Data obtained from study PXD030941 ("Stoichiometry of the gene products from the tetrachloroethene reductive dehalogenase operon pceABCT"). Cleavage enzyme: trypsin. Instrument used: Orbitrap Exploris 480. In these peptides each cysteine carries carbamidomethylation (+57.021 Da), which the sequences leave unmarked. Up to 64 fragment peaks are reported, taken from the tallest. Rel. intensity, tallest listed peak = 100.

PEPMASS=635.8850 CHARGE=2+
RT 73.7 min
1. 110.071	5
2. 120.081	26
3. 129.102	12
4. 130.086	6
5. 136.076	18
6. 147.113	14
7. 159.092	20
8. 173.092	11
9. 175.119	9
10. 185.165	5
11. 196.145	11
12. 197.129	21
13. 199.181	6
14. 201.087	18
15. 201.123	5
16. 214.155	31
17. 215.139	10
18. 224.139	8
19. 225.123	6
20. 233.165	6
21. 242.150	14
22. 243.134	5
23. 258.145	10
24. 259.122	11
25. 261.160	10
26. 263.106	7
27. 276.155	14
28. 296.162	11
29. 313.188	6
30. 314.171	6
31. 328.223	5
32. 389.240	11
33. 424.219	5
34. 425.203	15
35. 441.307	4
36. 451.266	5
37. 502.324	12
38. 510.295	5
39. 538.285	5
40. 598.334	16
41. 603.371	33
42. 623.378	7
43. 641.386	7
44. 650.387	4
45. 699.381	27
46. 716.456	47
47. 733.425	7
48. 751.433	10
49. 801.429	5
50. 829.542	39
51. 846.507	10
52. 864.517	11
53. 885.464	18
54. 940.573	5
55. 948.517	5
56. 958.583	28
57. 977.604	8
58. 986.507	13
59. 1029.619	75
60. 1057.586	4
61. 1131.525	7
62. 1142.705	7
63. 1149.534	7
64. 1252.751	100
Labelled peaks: y1 = 147.113 | y2 = 276.155 | y3 = 389.240 | y4 = 502.324 | y5 = 603.371 | y6 = 716.456 | y7 = 829.542 | y8 = 958.583 | y9 = 1029.619 | y10 = 1142.705 | b2 = 242.150 | b3 = 313.188 | y1-H2O = 129.102 | y1-NH3 = 130.086 | y2-H2O = 258.145 | y8-H2O = 940.573 | b2-H2O = 224.139 | b2-NH3 = 225.123 | b3-NH3 = 296.162 | b4-H2O = 424.219 | b4-NH3 = 425.203 | b5-NH3 = 538.285 | b6-H2O = 650.387 | b7-H2O = 751.433 | b8-H2O = 864.517 | b9-H2O = 977.604 | a2 = 214.155 | int AE-CO = 173.092 | int LT-H2O = 197.129 | int AE = 201.087 | int LT = 215.139 | int EL = 243.134 | int LAE = 314.171 | int LLT = 328.223 | int LLTL = 441.307
Rank 1: QLAELLTLIEK [confident, 99%]
Formula: C58H103N13O18; Calculated mass: 1269.7544 Da; Bond coverage: 10 of 10; Measured neutral mass: 1269.755 Da; Peptide ends: one end was not made by the enzyme; Order not shown by the fragments: none